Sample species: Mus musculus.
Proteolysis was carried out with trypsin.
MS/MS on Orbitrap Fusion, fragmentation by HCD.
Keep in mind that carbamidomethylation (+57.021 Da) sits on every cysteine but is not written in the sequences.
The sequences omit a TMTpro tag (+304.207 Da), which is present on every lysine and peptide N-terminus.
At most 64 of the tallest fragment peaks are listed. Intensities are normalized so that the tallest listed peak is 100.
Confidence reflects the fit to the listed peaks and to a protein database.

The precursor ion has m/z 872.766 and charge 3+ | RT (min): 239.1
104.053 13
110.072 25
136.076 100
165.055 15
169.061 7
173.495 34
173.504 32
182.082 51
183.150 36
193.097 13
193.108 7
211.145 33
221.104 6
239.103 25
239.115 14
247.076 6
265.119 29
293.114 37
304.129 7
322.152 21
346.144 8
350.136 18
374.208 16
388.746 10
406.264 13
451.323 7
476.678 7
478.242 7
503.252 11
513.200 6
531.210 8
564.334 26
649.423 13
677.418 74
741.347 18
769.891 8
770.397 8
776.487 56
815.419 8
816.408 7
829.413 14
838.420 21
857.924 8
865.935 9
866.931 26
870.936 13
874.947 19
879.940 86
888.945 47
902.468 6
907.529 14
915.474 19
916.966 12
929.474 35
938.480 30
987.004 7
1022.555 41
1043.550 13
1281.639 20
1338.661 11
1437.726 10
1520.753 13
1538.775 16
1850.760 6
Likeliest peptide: TTGIVMDSGDGVTHTVPIYEGY (prob. 0.99)
Modifications: only the fixed ones; Elemental formula: C109[13C]7H179N25[15N]2O39S; Calculated monoisotopic mass: 2615.2750 Da; Matched intensity: 76%; Measured neutral mass: 2615.276 Da; Cleavage: one end was not made by the enzyme; Residues whose order the peaks leave open: T2-G3, S8-D10, Y19-E20
Explained peaks: 182.082 is y1 +Y | 239.103 is y2 +G | 531.210 is y4 +YE | 741.347 is y6 +PI | 406.264 is b1 +T | 564.334 is b3 +TG | 677.418 is b4 +I | 776.487 is b5 +V | 907.529 is b6 +M | 1022.555 is b7 +D | 1281.639 is b10 +SGD | 1338.661 is b11 +G | 1437.726 is b12 +V | 1538.775 is b13 +T | 838.420 is b14^2+ +H | 888.945 is b15^2+ +T | 938.480 is b16^2+ +V | 987.004 is b17^2+ +P | 1043.550 is b18^2+ +I | 350.136 is y3-18 | 513.200 is y4-18 | 1520.753 is b13-18 | 829.413 is b14-18^2+ | 879.940 is b15-18^2+ | 929.474 is b16-18^2+ | 649.423 is a4 | 183.150 is internal PI-28 | 211.145 is internal PI | 221.104 is internal TH-18 | 239.115 is internal TH | 247.076 is internal MD | 265.119 is internal YE-28 | 293.114 is internal YE | 346.144 is internal VMD | 374.208 is internal PIY | 503.252 is internal PIYE | 104.053 is imm M | 110.072 is imm H | 136.076 is imm Y